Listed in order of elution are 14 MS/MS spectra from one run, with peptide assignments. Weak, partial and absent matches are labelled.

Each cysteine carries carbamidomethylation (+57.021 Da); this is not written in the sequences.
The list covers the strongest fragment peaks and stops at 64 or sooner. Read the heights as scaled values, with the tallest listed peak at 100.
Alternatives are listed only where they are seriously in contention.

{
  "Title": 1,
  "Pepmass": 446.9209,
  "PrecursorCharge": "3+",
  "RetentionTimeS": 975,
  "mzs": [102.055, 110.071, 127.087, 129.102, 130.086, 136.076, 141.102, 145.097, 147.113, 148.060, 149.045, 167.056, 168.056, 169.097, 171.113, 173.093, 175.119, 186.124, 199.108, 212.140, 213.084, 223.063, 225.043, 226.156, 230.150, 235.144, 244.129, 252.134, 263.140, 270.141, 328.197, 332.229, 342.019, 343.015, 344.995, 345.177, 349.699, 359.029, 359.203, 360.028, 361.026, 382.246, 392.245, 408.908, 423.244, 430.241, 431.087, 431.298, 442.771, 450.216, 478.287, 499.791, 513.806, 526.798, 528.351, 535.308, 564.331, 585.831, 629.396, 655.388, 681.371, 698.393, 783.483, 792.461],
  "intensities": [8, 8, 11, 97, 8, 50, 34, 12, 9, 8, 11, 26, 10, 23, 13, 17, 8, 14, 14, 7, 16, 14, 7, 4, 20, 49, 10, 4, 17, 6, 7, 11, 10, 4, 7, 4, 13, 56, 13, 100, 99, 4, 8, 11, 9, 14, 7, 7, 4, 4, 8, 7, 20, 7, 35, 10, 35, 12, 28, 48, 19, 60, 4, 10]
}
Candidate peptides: unidentified
Measured neutral mass: 1337.741 Da

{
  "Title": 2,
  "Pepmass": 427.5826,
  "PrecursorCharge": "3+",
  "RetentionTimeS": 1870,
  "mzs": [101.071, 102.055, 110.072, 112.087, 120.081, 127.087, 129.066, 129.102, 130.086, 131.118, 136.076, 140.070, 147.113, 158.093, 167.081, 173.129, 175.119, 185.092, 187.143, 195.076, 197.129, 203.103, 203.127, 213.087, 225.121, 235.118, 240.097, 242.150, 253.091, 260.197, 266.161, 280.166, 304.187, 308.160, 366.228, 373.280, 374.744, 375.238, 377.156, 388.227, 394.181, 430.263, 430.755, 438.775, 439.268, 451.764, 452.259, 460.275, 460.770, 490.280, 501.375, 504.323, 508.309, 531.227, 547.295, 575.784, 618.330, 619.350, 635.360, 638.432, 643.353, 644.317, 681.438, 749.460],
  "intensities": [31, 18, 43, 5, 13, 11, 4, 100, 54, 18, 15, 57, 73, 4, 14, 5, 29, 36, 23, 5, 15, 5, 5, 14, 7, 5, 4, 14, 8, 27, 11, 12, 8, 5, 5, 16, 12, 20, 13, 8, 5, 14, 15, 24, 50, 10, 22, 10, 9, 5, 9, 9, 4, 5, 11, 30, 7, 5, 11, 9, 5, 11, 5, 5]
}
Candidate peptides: not identified
Measured neutral mass: 1279.726 Da

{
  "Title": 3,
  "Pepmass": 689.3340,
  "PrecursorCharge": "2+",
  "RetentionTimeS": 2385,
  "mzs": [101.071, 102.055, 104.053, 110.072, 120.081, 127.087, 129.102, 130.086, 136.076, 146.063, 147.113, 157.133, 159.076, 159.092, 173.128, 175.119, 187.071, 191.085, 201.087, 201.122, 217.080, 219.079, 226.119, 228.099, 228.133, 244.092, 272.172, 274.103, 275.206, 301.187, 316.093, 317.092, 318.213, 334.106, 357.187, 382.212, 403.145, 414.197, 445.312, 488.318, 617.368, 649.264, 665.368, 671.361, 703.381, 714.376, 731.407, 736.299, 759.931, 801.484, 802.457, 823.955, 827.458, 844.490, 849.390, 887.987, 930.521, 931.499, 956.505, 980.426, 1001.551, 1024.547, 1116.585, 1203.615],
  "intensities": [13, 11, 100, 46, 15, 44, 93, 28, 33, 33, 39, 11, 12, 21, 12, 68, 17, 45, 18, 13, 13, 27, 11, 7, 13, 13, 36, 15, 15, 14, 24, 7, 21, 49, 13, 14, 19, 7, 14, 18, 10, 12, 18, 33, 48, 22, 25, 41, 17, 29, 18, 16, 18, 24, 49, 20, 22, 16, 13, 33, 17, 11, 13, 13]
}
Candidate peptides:
  MSDAEINEGLK(carb)K - 90%
Modifications: carbamylation on K11; Monoisotopic mass: 1376.6606 Da; Share of listed intensity explained: 40%; Bonds covered: 8 of 11; Protein's organism: Dreissena polymorpha; Measured neutral mass: 1376.653 Da; Residues whose order the peaks leave open: M1-S2, A4-E5, G9-L10
Fragment ions:
Imm-E 102.055
Imm-M 104.053
y1-H2O 129.102
y1-NH3 130.086
y1 147.113
a2 191.085
b2 219.079
internal SDA 274.103
y2-NH3 301.187
b3-H2O 316.093
y2 318.213
b3 334.106
internal SDAE 403.145
internal INEG 414.197
y4 488.318
y5 617.368
y6-NH3 714.376
y6 731.407
y7-NH3 827.458
y7 844.490
y8-NH3 956.505

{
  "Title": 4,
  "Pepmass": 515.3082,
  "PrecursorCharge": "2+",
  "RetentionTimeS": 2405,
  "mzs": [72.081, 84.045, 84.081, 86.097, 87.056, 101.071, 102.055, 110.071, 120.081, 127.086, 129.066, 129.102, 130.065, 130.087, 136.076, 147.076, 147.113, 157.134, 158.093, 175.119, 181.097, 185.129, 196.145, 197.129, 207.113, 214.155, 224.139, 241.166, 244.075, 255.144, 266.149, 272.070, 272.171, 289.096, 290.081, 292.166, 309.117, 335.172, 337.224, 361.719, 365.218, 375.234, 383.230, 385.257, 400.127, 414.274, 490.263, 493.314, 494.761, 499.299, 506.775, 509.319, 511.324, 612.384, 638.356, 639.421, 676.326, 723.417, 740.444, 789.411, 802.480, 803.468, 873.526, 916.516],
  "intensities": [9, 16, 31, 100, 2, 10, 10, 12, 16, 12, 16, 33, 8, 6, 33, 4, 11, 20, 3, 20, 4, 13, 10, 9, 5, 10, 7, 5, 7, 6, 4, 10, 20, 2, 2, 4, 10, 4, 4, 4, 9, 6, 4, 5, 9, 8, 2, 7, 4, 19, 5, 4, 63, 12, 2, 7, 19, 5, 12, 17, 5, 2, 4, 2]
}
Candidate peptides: no peptide assigned
Measured neutral mass: 1028.602 Da

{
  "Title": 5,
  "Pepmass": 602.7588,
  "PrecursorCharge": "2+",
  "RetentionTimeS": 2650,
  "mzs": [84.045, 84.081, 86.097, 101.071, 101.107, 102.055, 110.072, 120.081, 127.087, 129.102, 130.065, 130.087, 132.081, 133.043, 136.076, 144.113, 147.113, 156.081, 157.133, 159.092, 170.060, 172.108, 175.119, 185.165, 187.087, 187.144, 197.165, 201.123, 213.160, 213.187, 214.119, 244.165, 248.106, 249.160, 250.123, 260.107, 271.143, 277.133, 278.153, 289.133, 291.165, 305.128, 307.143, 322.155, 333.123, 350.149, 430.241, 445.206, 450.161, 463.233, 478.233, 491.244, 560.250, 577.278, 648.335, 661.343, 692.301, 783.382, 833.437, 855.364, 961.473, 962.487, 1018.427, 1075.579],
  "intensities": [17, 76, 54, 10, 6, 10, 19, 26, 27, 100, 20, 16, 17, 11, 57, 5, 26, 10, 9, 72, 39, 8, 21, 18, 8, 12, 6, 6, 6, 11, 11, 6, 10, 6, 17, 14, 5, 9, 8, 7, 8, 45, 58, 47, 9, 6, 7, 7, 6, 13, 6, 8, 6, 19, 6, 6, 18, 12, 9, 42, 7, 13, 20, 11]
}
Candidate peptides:
  WYFGCAEGSK - 85%
Modifications: only the fixed ones; Monoisotopic mass: 1203.5019 Da; Share of listed intensity explained: 45%; Bonds covered: 5 of 9; Measured neutral mass: 1203.503 Da; Specificity: one end was not made by the enzyme; Residues whose order the peaks leave open: F3-C5, A6-E7, G8-S9
Fragment ions:
Imm-E-H2O 84.045
Imm-K-NH3 84.081
Imm-K 101.107
Imm-E 102.055
Imm-F 120.081
y1-H2O 129.102
y1-NH3 130.087
Imm-C(cam) 133.043
Imm-Y 136.076
y1 147.113
Imm-W 159.092
y3 291.165
a2 322.155
b2 350.149
y5 491.244
y8 855.364
y9 1018.427

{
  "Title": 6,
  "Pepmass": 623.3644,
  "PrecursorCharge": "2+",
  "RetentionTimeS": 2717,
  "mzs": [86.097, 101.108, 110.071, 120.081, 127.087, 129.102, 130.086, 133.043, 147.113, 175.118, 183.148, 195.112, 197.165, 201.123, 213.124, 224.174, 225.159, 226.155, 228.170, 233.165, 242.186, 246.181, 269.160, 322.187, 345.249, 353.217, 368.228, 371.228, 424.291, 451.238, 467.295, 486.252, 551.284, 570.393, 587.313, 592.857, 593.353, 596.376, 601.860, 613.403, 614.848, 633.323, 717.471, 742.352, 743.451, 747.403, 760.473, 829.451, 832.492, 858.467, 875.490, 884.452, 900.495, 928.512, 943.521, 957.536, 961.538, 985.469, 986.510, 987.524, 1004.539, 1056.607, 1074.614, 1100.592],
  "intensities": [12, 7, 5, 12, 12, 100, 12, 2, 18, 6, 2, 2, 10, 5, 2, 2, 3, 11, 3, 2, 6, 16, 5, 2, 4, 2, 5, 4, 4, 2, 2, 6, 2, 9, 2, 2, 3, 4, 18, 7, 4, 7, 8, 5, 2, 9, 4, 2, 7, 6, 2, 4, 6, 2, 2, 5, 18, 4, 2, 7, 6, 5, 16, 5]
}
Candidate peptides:
  KLEDFPK(carb)VVK - 90%
Modifications: carbamylation on K7; Monoisotopic mass: 1244.7129 Da; Share of listed intensity explained: 57%; Bonds covered: 7 of 9; Measured neutral mass: 1244.714 Da; Residues whose order the peaks leave open: K1-L2, P6-K7
Fragment ions:
Imm-L/I 86.097
a1 101.108
Imm-F 120.081
y1-H2O 129.102
y1-NH3 130.086
y1 147.113
b2-H2O 224.174
b2-NH3 225.159
y2-H2O 228.170
b2 242.186
y2 246.181
y3 345.249
b3-H2O 353.217
internal PK(carb)V 368.228
b3 371.228
b7++ 451.238
internal PK(carb)VV 467.295
b4 486.252
y5-NH3 596.376
y5 613.403
precursor-NH3++ 614.848
b5 633.323
y6-NH3 743.451
y6 760.473
y7-NH3 858.467
y7 875.490
b7-NH3 884.452
y8 1004.539
y9-NH3 1100.592

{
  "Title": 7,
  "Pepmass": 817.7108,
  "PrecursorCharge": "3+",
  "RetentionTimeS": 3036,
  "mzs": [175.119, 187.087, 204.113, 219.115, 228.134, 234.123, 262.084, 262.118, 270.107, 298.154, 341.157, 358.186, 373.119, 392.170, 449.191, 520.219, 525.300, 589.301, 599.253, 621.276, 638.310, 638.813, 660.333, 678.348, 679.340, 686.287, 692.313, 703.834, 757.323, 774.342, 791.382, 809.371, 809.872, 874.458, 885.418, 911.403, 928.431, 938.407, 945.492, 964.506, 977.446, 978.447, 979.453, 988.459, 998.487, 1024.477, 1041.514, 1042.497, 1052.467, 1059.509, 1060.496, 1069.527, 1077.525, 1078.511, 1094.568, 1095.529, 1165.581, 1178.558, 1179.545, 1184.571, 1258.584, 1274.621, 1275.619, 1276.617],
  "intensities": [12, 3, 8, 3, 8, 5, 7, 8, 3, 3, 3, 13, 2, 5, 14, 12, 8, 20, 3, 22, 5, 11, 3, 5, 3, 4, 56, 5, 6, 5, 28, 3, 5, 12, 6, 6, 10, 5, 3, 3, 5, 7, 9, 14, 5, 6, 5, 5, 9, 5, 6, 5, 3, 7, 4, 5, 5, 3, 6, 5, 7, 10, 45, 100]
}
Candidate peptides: not identified
Measured neutral mass: 2450.111 Da

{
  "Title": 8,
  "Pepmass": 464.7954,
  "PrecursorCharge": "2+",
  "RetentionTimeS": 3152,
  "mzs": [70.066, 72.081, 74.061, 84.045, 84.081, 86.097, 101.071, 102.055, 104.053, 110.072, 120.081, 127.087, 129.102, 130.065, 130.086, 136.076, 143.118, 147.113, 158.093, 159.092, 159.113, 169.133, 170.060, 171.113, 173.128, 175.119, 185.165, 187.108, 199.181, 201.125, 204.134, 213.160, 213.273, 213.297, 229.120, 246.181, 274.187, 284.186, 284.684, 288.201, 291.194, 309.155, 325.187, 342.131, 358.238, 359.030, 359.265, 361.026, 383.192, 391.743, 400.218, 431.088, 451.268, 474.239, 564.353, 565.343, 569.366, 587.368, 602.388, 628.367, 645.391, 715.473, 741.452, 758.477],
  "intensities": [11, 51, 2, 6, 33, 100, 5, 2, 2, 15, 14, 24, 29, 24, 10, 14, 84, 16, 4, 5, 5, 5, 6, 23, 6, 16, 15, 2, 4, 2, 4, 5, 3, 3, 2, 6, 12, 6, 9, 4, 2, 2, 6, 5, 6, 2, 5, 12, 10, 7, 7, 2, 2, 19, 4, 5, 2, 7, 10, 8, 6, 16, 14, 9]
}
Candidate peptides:
  AVLK(carb)DLVK - 90%
Modifications: carbamylation on K4; Monoisotopic mass: 927.5753 Da; Share of listed intensity explained: 57%; Bonds covered: 5 of 7; Protein's organism: Dreissena polymorpha; Measured neutral mass: 927.576 Da; Residues whose order the peaks leave open: A1-V2, K4-D5
Fragment ions:
Imm-V 72.081
Imm-K-NH3 84.081
Imm-L/I 86.097
y1-H2O 129.102
y1-NH3 130.086
a2 143.118
y1 147.113
b2 171.113
internal VL-CO 185.165
internal DL-CO 201.125
internal VL 213.160
internal DL 229.120
y2 246.181
y3 359.265
b7++ 391.743
internal LK(carb)D 400.218
y5-NH3 628.367
y5 645.391
y6-NH3 741.452
y6 758.477

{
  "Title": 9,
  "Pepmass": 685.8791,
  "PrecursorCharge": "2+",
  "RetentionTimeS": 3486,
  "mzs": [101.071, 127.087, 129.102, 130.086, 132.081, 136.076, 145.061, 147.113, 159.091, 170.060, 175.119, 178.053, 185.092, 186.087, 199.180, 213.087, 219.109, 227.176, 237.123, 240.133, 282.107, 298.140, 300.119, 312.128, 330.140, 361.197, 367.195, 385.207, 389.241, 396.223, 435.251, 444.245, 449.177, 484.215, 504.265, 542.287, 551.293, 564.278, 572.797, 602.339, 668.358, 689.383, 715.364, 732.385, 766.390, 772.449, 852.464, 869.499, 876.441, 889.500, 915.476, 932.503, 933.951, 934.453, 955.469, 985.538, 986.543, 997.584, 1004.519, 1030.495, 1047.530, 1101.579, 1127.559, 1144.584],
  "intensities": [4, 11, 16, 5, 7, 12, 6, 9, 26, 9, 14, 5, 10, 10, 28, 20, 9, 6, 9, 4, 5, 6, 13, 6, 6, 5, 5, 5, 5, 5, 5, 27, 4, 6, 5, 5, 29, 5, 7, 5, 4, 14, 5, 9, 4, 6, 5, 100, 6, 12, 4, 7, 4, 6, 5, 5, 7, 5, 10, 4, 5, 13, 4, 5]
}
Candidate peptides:
  LIPDSIGK(carb)DIEK - 80%
Measured neutral mass: 1369.744 Da
Fragment ions:
y1-H2O 129.102
y1-NH3 130.086
y1 147.113
a2 199.180
b2 227.176
y3 389.241
y4 504.265
y10-NH3++ 564.278
y10++ 572.797
y6-NH3 715.364
y6 732.385
y8-NH3 915.476
y8 932.503
y9-NH3 1030.495
y9 1047.530
y10-NH3 1127.559
y10 1144.584

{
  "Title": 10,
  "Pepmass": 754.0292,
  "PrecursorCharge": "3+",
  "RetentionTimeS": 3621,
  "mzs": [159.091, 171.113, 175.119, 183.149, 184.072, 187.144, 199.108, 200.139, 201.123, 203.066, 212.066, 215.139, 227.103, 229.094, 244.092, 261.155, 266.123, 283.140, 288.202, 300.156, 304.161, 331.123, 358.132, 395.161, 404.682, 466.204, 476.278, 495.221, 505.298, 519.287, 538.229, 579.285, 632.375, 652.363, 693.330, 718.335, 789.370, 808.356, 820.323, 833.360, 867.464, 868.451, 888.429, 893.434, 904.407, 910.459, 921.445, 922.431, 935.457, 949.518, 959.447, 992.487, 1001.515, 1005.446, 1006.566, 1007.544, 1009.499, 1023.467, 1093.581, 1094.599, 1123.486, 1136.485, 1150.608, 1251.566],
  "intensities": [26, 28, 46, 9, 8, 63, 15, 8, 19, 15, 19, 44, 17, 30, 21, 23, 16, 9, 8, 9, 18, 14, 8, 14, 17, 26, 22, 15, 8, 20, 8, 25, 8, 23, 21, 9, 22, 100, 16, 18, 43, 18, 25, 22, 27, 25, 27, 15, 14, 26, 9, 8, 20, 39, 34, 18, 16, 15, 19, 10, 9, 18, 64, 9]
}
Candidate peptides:
  HQEALNDLSDQVDYLSK(carb)NK - 70%
  HQEALNDLSDQVDYLSKNK(carb) - 20%
Localization is not certain.
Protein's organism: Dreissena polymorpha; Measured neutral mass: 2259.066 Da
Fragment ions (first sequence):
y2 261.155
b2 266.123
internal SDQ 331.123
b3 395.161
b7++ 404.682
b4 466.204
y4 519.287
b5 579.285
y5 632.375
b6 693.330
b7 808.356
y7-NH3 893.434
b8-NH3 904.407
y7 910.459
b8 921.445
y8-NH3 992.487
b10 1123.486
b11 1251.566

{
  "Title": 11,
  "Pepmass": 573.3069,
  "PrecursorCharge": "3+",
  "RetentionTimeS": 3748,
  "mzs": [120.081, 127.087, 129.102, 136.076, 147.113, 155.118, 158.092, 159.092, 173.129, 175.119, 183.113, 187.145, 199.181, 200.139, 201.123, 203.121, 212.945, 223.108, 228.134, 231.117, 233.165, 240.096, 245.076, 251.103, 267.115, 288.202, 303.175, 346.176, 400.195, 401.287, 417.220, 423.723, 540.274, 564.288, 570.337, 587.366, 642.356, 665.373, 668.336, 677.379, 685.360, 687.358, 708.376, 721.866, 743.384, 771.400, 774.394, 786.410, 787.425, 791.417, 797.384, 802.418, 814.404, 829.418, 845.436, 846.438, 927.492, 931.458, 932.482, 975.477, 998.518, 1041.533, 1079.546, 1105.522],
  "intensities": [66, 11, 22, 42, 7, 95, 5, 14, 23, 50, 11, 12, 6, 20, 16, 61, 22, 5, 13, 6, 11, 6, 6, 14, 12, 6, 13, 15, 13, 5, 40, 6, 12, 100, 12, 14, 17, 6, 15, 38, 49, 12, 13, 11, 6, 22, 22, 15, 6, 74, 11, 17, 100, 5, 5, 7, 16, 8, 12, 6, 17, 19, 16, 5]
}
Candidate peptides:
  K(carb)RLEDEINLFNQR - 90%
Modifications: carbamylation on K1; Monoisotopic mass: 1716.8907 Da; Share of listed intensity explained: 53%; Bonds covered: 9 of 12; Protein's organism: Dreissena polymorpha; Measured neutral mass: 1716.899 Da; Residues whose order the peaks leave open: K1-E4
Fragment ions:
Imm-F 120.081
y1-NH3 158.092
y1 175.119
internal IN-CO 200.139
internal IN 228.134
internal ED 245.076
y2 303.175
y3-NH3 400.195
y3 417.220
y4 564.288
b4 570.337
b5-NH3 668.336
y5 677.379
b5 685.360
b11++ 708.376
y6-NH3 774.394
a6 786.410
y6 791.417
b6-NH3 797.384
b6 814.404
b7 927.492
b8 1041.533

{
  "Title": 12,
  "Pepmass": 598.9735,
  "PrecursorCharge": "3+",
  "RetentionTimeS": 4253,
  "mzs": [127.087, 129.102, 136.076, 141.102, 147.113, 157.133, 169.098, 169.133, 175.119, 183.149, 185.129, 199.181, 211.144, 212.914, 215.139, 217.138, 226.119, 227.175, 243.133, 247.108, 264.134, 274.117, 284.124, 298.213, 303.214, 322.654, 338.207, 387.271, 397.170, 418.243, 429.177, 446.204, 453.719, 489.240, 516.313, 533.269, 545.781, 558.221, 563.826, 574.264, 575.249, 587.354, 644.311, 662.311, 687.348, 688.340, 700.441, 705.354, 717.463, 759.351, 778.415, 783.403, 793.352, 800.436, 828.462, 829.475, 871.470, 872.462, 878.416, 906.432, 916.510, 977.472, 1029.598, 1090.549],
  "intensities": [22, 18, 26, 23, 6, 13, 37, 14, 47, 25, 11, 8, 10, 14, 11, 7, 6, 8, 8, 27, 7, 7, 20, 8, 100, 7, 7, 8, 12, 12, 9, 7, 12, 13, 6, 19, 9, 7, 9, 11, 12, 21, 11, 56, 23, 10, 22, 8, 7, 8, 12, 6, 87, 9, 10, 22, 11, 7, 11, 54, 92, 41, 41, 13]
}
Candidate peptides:
  QYK(carb)ELLALMEDDKR - 90%
Modifications: carbamylation on K3; Monoisotopic mass: 1793.8982 Da; Share of listed intensity explained: 54%; Bonds covered: 9 of 13; Protein's organism: Dreissena polymorpha; Measured neutral mass: 1793.899 Da; Residues whose order the peaks leave open: Q1-L5
Fragment ions:
Imm-Y 136.076
internal LA-CO 157.133
y1 175.119
internal LA 185.129
internal LL-CO 199.181
internal EL-CO 215.139
internal LL 227.175
internal EL 243.133
a2 264.134
b2-H2O 274.117
internal LLA 298.213
y2 303.214
y5-H2O++ 322.654
y3 418.243
b3-NH3 446.204
y7++ 453.719
y8++ 489.240
y4 533.269
y9++ 545.781
b4-H2O 574.264
b4-NH3 575.249
y5 662.311
b5-H2O 687.348
b5 705.354
y6 793.352
b6-H2O 800.436
b7-H2O 871.470
y7 906.432
y8 977.472
y9 1090.549

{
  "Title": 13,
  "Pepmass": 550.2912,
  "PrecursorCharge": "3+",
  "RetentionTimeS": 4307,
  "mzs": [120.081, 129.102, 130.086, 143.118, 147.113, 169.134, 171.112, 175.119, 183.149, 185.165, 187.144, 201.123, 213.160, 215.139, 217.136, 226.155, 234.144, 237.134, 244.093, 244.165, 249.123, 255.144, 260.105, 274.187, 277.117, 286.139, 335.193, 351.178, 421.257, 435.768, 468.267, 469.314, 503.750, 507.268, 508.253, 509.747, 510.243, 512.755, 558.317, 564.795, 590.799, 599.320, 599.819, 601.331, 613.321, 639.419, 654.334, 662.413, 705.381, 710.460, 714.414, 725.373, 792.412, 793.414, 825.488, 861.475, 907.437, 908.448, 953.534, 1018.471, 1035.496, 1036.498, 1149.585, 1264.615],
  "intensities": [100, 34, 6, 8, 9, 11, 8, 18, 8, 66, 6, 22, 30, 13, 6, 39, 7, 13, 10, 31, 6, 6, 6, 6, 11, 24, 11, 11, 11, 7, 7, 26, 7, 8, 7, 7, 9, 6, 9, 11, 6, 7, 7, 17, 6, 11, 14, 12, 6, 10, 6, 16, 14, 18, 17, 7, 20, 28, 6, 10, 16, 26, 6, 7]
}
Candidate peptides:
  QKKDLQN(deam)DLM(ox)SALK - 75%
  QKKDLQ(deam)NDLM(ox)SALK - 5%
Localization is not certain.
Measured neutral mass: 1647.852 Da
Fragment ions (first sequence):
b2-H2O++ 120.081
y1-H2O 129.102
y1-NH3 130.086
y1 147.113
y4-NH3++ 201.123
y9-H2O++ 509.747
y9-NH3++ 510.243
y7 793.414
y8 908.448
y9 1036.498
y10 1149.585
y11 1264.615

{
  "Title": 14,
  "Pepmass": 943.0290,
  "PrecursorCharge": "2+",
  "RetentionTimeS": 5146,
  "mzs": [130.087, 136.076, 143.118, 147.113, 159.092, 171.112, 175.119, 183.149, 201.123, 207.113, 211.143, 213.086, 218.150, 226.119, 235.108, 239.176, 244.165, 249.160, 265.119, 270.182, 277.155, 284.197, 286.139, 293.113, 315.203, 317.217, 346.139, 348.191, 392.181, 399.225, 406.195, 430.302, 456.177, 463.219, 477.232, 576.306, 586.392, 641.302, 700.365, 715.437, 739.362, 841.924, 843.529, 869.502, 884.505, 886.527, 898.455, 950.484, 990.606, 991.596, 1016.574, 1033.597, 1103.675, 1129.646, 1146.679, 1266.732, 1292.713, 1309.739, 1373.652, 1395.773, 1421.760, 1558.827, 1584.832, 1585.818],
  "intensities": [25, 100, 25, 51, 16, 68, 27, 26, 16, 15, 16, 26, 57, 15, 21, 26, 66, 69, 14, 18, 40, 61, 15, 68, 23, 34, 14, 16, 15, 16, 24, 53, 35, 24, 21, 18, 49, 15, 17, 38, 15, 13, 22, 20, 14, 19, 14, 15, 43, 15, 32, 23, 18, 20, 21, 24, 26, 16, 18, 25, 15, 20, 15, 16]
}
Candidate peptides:
  VAIYEYLFK(carb)EGVLVAK - 90%
Modifications: carbamylation on K9; Monoisotopic mass: 1884.0397 Da; Share of listed intensity explained: 65%; Bonds covered: 12 of 15; Protein's organism: Dreissena polymorpha; Measured neutral mass: 1884.043 Da; Residues whose order the peaks leave open: V1-A2, Y4-E5, G11-V12
Fragment ions:
y1-NH3 130.087
Imm-Y 136.076
a2 143.118
y1 147.113
b2 171.112
y2-NH3 201.123
y2 218.150
internal IY-CO 249.160
internal YE-CO 265.119
internal GVL 270.182
internal IY 277.155
b3 284.197
internal EGV 286.139
internal YE 293.113
y3 317.217
internal AIY 348.191
internal EGVL 399.225
internal IYE 406.195
y4 430.302
internal YEY 456.177
internal AIYE 477.232
b5 576.306
y6 586.392
y7 715.437
b6 739.362
y8-NH3 869.502
y8 886.527
y9-NH3 1016.574
y9 1033.597
y10-NH3 1129.646
y10 1146.679
y11-NH3 1292.713
y11 1309.739
y12-NH3 1421.760
y13-NH3 1584.832

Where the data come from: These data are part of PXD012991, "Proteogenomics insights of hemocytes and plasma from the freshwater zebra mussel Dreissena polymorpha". The sample was prepared from Dreissena polymorpha. Enzymatic digestion was performed using trypsin. Data were collected on Q Exactive.